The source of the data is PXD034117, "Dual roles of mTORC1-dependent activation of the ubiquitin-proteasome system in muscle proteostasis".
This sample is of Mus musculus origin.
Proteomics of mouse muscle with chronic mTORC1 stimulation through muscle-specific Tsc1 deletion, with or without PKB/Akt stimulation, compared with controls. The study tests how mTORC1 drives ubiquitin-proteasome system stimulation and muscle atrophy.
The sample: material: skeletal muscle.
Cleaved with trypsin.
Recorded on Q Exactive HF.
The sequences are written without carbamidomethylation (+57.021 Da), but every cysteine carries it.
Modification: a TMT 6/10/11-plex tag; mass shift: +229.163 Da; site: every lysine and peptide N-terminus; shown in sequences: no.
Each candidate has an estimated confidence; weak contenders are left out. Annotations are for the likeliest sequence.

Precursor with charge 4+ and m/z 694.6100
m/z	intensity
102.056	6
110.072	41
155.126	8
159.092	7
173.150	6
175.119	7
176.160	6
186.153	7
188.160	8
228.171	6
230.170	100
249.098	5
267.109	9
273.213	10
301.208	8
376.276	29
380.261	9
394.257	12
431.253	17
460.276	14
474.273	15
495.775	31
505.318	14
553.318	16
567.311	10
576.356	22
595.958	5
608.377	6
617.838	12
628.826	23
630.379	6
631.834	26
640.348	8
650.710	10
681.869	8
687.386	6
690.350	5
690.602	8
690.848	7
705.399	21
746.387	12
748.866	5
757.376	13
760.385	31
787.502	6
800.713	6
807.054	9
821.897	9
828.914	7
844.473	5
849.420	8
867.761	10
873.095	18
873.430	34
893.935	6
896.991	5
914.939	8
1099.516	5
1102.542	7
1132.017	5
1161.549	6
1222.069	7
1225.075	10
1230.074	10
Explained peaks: 376.28 y1 +K, 505.32 y2 +E, 576.36 y3 +A, 705.40 y4 +E, 431.25 y5^2 +R, 495.78 y6^2 +E, 628.83 y8^2 +HE, 757.38 y10^2 +QE, 821.90 y11^2 +E, 914.94 y12^2 +W, 301.21 b1 +A, 787.50 b3 +KE, 394.26 b3^2, 474.27 b4^2 +C, 567.31 b5^2 +W, 631.83 b6^2 +E, 760.39 b8^2 +QE, 828.91 b9^2 +H, 595.96 b10^3 +E, 800.71 b15^3, 687.39 y4-H2O, 844.47 y5-NH3, 748.87 y10-NH3^2, 273.21 a1, 690.35 parent-NH3^4, 249.10 internal-EH-H2O, 267.11 internal-EH, 102.06 E immonium, 110.07 H immonium, 159.09 W immonium, 230.17 intact tag, 690.60 parent-NH3^4+i, 690.85 parent-NH3^4+2i
Possible peptides: {"AKECWEQEHEEREAEK": "firm"}
Molecular formula: C110[13C]12H190N29[15N]3O39S; Monoisotopic mass: 2774.3902 Da; Precursor mass error: +7.4 ppm; Intensity explained: 64%; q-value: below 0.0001; From protein: Troponin I, slow skeletal muscle (Tnni1, Q9WUZ5); Residues: 26-41; Protein's organism: Mus musculus